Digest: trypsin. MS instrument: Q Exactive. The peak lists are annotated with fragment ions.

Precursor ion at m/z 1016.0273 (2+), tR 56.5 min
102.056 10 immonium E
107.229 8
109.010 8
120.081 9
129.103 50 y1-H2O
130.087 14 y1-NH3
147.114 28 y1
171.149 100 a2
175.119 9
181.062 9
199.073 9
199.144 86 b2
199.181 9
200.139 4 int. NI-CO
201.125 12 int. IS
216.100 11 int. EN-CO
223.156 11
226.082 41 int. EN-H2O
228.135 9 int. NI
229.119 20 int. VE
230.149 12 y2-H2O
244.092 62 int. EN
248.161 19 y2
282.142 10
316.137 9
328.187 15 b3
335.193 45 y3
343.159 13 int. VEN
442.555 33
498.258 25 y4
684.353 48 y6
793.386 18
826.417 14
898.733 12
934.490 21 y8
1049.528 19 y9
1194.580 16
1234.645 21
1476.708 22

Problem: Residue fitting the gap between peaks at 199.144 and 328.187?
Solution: Taking the difference yields 129.043, in agreement with glutamate (E), residue mass 129.043.

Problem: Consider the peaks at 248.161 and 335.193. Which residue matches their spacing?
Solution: Observed difference: 87.032. Matching residue: serine (S). Residue mass: 87.032.

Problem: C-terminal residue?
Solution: Lysine, written K.

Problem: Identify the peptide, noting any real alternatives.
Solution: VVENIDQALDHISVYSTK
Conf.: 0.99
Alternative assignments: none

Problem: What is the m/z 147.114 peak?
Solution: m/z 147.114 corresponds to y1, i.e. the last residue (K), charge 1+.

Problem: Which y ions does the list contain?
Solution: y1, y2, y3, y4, y6, y8 and y9.

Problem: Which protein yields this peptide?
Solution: Gamma-glutamyl phosphate reductase (proA, A0A0B7GY54, Treponema phagedenis), residues 333 to 350.